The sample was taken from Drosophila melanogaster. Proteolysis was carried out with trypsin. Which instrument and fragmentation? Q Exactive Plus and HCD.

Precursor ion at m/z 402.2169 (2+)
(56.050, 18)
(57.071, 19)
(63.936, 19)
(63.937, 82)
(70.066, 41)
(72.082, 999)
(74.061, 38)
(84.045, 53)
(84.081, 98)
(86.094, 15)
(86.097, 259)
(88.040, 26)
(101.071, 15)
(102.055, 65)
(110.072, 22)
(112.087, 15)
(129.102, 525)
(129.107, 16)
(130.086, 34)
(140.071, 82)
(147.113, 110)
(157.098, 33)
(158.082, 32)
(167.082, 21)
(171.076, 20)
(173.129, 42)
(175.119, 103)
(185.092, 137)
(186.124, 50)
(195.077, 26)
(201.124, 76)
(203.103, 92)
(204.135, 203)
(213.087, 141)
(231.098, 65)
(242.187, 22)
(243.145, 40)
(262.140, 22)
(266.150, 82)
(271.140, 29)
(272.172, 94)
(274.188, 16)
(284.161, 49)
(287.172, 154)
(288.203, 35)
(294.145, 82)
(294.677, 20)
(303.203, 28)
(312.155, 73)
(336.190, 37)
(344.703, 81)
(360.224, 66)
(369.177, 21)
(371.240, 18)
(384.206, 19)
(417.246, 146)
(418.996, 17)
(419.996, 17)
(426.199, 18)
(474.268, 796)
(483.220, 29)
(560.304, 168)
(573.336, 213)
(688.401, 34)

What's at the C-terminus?
K, lysine.

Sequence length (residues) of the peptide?
Its length is 9 residues.

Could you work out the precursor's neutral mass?
802.419 Da, found by subtracting 1.00728 from the m/z and multiplying the difference by 2.

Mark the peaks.
147.113  y1
204.135  y2
303.203  y3
360.224  y4
417.246  y5
474.268  y6
573.336  y7
287.172  y7++
231.098  b2
129.102  y1-H2O
130.086  y1-NH3
186.124  y2-H2O
213.087  b2-H2O
312.155  b3-H2O
369.177  b4-H2O
426.199  b5-H2O
483.220  b6-H2O
102.055  a1
203.103  a2
157.098  internal-VG
173.129  internal-TV-CO
201.124  internal-TV
271.140  internal-VGGG
72.082  V immonium
74.061  T immonium
84.045  E-H2O immonium
84.081  K-NH3 immonium

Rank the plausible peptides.
ETVGGGVGK
Certainty: 0.99

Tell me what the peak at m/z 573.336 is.
m/z 573.336 = y7; the last 7 residues (VGGGVGK), charge 1+.

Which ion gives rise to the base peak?
What appears at m/z 72.082 is V immonium, namely the immonium ion of valine.